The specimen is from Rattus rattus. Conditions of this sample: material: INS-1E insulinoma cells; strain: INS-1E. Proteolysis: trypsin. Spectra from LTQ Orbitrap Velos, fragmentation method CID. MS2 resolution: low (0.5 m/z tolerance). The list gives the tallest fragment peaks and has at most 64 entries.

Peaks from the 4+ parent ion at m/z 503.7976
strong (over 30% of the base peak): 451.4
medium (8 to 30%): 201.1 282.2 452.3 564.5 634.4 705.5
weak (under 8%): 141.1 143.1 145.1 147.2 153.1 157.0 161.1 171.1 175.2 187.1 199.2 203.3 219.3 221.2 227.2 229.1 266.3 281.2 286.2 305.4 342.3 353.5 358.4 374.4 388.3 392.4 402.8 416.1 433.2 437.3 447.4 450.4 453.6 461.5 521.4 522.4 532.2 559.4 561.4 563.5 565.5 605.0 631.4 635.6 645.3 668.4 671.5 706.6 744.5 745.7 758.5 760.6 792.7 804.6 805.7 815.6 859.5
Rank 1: (itraq8)-SELAVSSELDLLK(itraq8)
Probability correct: 99%
Mods: an iTRAQ 8-plex tag on the N-terminus and an iTRAQ 8-plex tag on K13
Explained intensity: 52%
Backbone bonds with an ion: 8 of 12
Residues whose order the peaks leave open: S7-L11
Peak assignments: y1 at 451.4, y2 at 564.5, y7++ at 561.4, y8++ at 605.0, b1 at 392.4, b2 at 521.4, b3 at 634.4, b4 at 705.5, b5 at 804.6, y1 isotope at 452.3, b2 isotope at 522.4, y2 isotope at 565.5, b3 isotope at 635.6, b4 isotope at 706.6, b5 isotope at 805.7